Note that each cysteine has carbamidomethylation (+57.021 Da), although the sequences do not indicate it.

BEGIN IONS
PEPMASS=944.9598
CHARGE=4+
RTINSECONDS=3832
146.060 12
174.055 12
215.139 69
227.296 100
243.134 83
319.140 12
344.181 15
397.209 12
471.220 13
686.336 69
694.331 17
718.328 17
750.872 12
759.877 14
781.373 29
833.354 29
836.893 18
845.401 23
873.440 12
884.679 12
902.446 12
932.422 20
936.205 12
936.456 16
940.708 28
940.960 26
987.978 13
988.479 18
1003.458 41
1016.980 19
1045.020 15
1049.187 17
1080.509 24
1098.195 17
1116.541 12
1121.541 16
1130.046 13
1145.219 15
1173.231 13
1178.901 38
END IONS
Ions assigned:
m/z 243.134: b2
m/z 686.336: y12^2
m/z 215.139: a2
m/z 1003.458: y8
m/z 1178.901: y31^3
m/z 833.354: y6
m/z 781.373: y13^2
m/z 940.708: parent-NH3^4
m/z 940.960: parent-NH3^4 M+1
m/z 1080.509: y18^2
m/z 845.401: y14^2
m/z 932.422: y7
m/z 836.893: y14-NH3^2
m/z 988.479: b18^2 M+1
m/z 718.328: y5
m/z 694.331: b13-H2O^2
m/z 1121.541: y29^3
m/z 344.181: b3
m/z 1145.219: y30^3
m/z 759.877: b14^2
m/z 471.220: int QDNI
m/z 1130.046: y19^2
m/z 987.978: b18^2
m/z 319.140: int QW[Trp->Kynurenin]
m/z 397.209: b4-H2O
m/z 750.872: b14-H2O^2
m/z 873.440: b16^2
m/z 1116.541: y9
ID: IETAAM[Oxidation]DGTLRETLVQDNIQW[Trp->Kynurenin]PTGLAVDYHNER
ID confidence: uncertain
Lower-ranked matches: nothing close
Measured neutral mass: 3775.810 Da

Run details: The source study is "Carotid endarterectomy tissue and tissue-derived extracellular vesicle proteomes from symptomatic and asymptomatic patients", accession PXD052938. Organism: Homo sapiens. For digestion, trypsin was used. Instrument and fragmentation method: Orbitrap Exploris 480, HCD.